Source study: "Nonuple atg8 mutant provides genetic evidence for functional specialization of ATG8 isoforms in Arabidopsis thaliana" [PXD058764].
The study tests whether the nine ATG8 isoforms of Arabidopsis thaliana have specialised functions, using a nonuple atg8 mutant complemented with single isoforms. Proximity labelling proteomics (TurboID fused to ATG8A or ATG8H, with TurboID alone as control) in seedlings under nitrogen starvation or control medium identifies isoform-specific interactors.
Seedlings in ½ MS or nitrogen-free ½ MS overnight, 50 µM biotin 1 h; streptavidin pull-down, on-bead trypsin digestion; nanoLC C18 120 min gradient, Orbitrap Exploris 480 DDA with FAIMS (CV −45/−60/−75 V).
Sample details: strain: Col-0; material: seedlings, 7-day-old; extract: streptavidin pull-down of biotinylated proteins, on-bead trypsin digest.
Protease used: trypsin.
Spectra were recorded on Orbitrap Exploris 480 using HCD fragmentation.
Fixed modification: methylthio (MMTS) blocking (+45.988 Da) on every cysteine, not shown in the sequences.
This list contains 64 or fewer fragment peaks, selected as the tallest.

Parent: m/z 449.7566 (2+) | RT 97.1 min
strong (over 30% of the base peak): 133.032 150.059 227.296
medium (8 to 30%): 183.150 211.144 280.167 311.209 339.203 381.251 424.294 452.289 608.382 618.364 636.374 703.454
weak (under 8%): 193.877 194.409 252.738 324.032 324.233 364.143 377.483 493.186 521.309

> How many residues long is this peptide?
It contains 9 residues.

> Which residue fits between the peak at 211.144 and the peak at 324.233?
A difference of 113.089 is observed; it matches leucine or isoleucine (L/I), residue mass 113.084.

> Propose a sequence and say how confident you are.
LPLGAPSLM [near certain]

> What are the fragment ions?
150.059: y1, 339.203: PLGA internal, 452.289: b5, 618.364: b7-H2O, 636.374: b7, 424.294: a5, 183.150: a2, 608.382: a7, 381.251: b4, 211.144: b2, 324.233: b3

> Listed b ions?
b2, b3, b4, b5 and b7.